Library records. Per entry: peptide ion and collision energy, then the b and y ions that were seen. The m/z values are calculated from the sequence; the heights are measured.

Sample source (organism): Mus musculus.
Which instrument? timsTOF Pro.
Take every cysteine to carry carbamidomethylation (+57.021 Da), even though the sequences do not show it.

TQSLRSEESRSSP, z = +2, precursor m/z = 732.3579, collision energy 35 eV
1) 1018.48;44 = b9+
2) 931.45;32 = b8+
3) 878.39;49 = y8+
4) 802.41;100 = b7+
5) 791.35;65 = y7+
6) 662.31;82 = y6+
7) 586.33;57 = b5+
8) 533.27;94 = y5+

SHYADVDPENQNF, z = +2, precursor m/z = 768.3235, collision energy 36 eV
1) 1014.42;35 = b9+
2) 962.42;7 = y8+
3) 885.37;7 = b8+
4) 863.35;17 = y7+
5) 788.32;53 = b7+
6) 748.33;19 = y6+
7) 673.29;16 = b6+
8) 574.23;100 = b5+
9) 522.23;15 = y4+
10) 459.20;17 = b4+
11) 408.19;20 = y3+
12) 388.16;28 = b3+

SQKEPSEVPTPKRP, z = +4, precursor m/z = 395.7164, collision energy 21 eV
1) 1010.56;17 = y9+
2) 923.53;7 = y8+
3) 885.43;14 = b8+
4) 794.49;14 = y7+
5) 786.36;24 = b7+
6) 695.42;100 = y6+
7) 657.32;7 = b6+
8) 618.83;18 = y11++
9) 598.37;27 = y5+
10) 570.29;7 = b5+
11) 554.31;27 = y10++
12) 505.79;48 = y9++
13) 497.32;47 = y4+
14) 473.24;27 = b4+
15) 462.27;23 = y8++
16) 400.27;39 = y3+
17) 397.75;26 = y7++
18) 393.69;21 = b7++
19) 348.21;62 = y6++
20) 344.19;17 = b3+

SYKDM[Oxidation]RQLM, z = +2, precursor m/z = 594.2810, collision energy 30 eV
1) 1100.52;48 = y8+
2) 937.46;22 = y7+
3) 809.36;100 = y6+
4) 797.36;65 = b6+
5) 694.34;77 = y5+
6) 641.26;45 = b5+
7) 494.22;39 = b4+
8) 379.20;83 = b3+

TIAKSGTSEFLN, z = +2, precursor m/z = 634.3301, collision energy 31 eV
1) 1053.52;9 = y10+
2) 1022.52;100 = b10+
3) 875.45;58 = b9+
4) 767.36;42 = y7+
5) 746.40;38 = b8+
6) 710.34;22 = y6+
7) 659.37;40 = b7+
8) 558.32;52 = b6+
9) 501.30;68 = b5+

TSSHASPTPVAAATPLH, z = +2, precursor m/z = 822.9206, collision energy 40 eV
1) 1074.59;27 = y11+
2) 965.47;61 = b10+
3) 769.35;13 = b8+
4) 680.37;12 = y7+
5) 609.34;83 = y6+
6) 571.25;84 = b6+
7) 538.30;57 = y5+
8) 484.22;56 = b5+
9) 413.18;100 = b4+
10) 366.21;70 = y3+

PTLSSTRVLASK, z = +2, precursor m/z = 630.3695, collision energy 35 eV
1) 1061.63;77 = y10+
2) 1026.59;100 = b10+
3) 955.56;97 = b9+
4) 948.55;52 = y9+
5) 861.52;33 = y8+
6) 842.47;77 = b8+
7) 774.48;36 = y7+
8) 743.40;71 = b7+

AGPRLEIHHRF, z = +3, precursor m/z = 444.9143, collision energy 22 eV
1) 951.52;4 = y7+
2) 874.49;20 = b8+
3) 838.43;9 = y6+
4) 737.43;51 = b7+
5) 709.39;12 = y5+
6) 631.35;45 = y10++
7) 624.35;100 = b6+
8) 602.84;17 = y9++
9) 596.31;58 = y4+
10) 584.33;17 = b10++
11) 554.31;13 = y8++
12) 506.28;9 = b9++
13) 495.30;15 = b5+
14) 476.26;11 = y7++
15) 459.25;94 = y3+
16) 437.75;46 = b8++
17) 419.72;7 = y6++
18) 382.22;13 = b4+
19) 369.22;14 = b7++
20) 355.20;34 = y5++
21) 322.19;17 = y2+
22) 312.68;12 = b6++
23) 298.66;24 = y4++

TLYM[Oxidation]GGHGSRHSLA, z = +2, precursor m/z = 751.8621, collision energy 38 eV
1) 1076.49;15 = b10+
2) 978.49;96 = y10+
3) 921.46;93 = y9+
4) 864.44;59 = y8+
5) 727.38;43 = y7+
6) 670.36;53 = y6+
7) 639.28;55 = b6+
8) 583.33;29 = y5+
9) 582.26;91 = b5+
10) 525.24;76 = b4+
11) 427.23;71 = y4+
12) 378.20;100 = b3+

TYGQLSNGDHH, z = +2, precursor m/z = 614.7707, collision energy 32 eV
1) 1073.46;21 = b10+
2) 964.42;76 = y9+
3) 936.41;21 = b9+
4) 907.40;25 = y8+
5) 779.34;99 = y7+
6) 666.26;100 = y6+
7) 650.31;14 = b6+
8) 579.23;61 = y5+
9) 563.28;42 = b5+
10) 465.18;56 = y4+
11) 450.20;28 = b4+
12) 408.16;26 = y3+
13) 322.14;26 = b3+

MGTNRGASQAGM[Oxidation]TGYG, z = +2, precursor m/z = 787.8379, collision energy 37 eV
1) 1031.47;82 = b11+
2) 974.45;69 = b10+
3) 958.39;49 = y10+
4) 903.41;22 = b9+
5) 887.36;100 = y9+
6) 775.35;62 = b8+
7) 688.32;62 = b7+
8) 672.27;72 = y7+
9) 617.28;70 = b6+
10) 601.23;46 = y6+
11) 560.26;40 = b5+
12) 544.21;83 = y5+
13) 404.16;63 = b4+
14) 397.17;46 = y4+

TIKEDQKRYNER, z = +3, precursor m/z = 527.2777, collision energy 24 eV
1) 739.89;49 = y11++
2) 683.35;100 = y10++
3) 619.30;42 = y9++
4) 587.30;13 = b5+
5) 581.27;22 = y4+
6) 554.78;18 = y8++
7) 497.26;32 = y7++
8) 472.28;15 = b4+

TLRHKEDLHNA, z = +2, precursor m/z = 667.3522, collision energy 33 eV
1) 993.55;83 = b8+
2) 880.46;47 = b7+
3) 826.41;43 = y7+
4) 765.44;100 = b6+
5) 698.31;79 = y6+
6) 636.39;40 = b5+
7) 569.27;91 = y5+
8) 454.24;53 = y4+

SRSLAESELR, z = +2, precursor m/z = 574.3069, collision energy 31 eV
1) 973.49;64 = b9+
2) 904.47;19 = y8+
3) 860.41;53 = b8+
4) 817.44;60 = y7+
5) 731.37;60 = b7+
6) 704.36;61 = y6+
7) 644.34;80 = b6+
8) 633.32;85 = y5+
9) 515.29;89 = b5+
10) 504.28;100 = y4+
11) 444.26;73 = b4+
12) 417.25;93 = y3+